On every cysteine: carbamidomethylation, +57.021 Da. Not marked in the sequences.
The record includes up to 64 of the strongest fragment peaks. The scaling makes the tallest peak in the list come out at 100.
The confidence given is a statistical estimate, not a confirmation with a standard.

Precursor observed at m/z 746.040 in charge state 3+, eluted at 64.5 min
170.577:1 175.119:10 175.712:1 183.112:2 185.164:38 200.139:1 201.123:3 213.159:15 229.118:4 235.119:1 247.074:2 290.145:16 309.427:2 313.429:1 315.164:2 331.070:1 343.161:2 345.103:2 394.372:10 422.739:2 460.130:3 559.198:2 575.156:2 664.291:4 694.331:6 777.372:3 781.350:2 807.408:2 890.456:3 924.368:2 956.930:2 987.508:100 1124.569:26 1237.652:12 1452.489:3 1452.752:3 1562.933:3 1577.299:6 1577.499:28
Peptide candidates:
  LVIDDDNDVLHPLLTGTDDR 90%
Modified residues: none | Formula: C95H154N26O36 | Calculated mass: 2235.1019 Da | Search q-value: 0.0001 | Protein match: Putative beta-arrestin 1 (A0A3Q0KKD3) | Measured neutral mass: 2235.098 Da | Residues whose order the peaks leave open: L1-V2, I3-V9, T15-D18
Peak identities:
m/z 987.51: y9
m/z 185.16: a2
m/z 1124.57: y10
m/z 290.15: y2
m/z 213.16: b2
m/z 1237.65: y11
m/z 175.12: y1
m/z 664.29: y6
m/z 229.12: int. ID
m/z 201.12: int. ID-CO
m/z 777.37: y7
m/z 460.13: int. DDDN
m/z 890.46: y8
m/z 345.10: int. DDN
m/z 235.12: int. HP

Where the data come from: Source species: Schistosoma mansoni. Peptides were produced with trypsin as the protease. Mass spectrometer: Q Exactive HF.